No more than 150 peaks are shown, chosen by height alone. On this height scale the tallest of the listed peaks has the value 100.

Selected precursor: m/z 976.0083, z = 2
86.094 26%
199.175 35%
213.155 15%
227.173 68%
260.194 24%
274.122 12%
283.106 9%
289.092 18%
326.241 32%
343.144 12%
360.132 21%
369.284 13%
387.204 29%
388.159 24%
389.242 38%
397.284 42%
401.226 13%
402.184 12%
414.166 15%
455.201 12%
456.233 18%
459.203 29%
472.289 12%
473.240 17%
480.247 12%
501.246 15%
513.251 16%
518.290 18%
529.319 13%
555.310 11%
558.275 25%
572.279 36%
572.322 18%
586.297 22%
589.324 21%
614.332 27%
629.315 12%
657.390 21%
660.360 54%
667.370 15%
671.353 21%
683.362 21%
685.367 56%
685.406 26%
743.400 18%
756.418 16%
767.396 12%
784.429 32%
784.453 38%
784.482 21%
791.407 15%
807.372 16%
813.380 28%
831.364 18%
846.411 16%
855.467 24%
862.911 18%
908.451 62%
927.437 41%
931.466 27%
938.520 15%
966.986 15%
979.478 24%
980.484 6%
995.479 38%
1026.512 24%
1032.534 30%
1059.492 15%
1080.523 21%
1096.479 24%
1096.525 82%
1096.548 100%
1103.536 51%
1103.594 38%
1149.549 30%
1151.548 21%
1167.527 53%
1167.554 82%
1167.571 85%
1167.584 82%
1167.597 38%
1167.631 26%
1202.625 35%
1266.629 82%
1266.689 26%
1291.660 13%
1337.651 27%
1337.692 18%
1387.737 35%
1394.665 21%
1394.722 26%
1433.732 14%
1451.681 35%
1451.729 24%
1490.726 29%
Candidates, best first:
1. IIVACGGAVATSTM(ox)AAEEIK (high, 90%)
Mods: oxidation on M14
Elemental formula: C82H143N21O29S2
Precursor error: +11.2 ppm
Cleavages seen: 16 of 19
Organism: Escherichia coli
Measured neutral mass: 1950.002 Da
Order not fixed by the main ion series: T13-M14, I19-K20
Peak assignments: 260.194 y2, 389.242 y3, 518.290 y4, 589.324 y5, 660.360 y6, 908.451 y8, 995.479 y9, 1096.525 y10, 1167.554 y11, 1266.629 y12, 1337.651 y13, 1394.665 y14, 1451.681 y15, 813.380 y17++, 862.911 y18++, 227.173 b2, 326.241 b3, 397.284 b4, 614.332 b7, 685.367 b8, 784.429 b9, 855.467 b10, 1291.660 b14, 1433.732 b16, 501.246 y4-NH3, 1149.549 y11-H2O, 1202.625 y12-CH4SO, 667.370 b8-H2O, 938.520 b11-H2O, 369.284 a4, 966.986 precursor-H2O++, 274.122 VAC internal, 387.204 IVAC internal, 86.094 imm(L/I)

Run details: Taxonomy: Escherichia coli. Recorded for this sample: extract: phosphopeptide enrichment. Proteins were proteolysed with trypsin. MS instrument: TripleTOF 5600.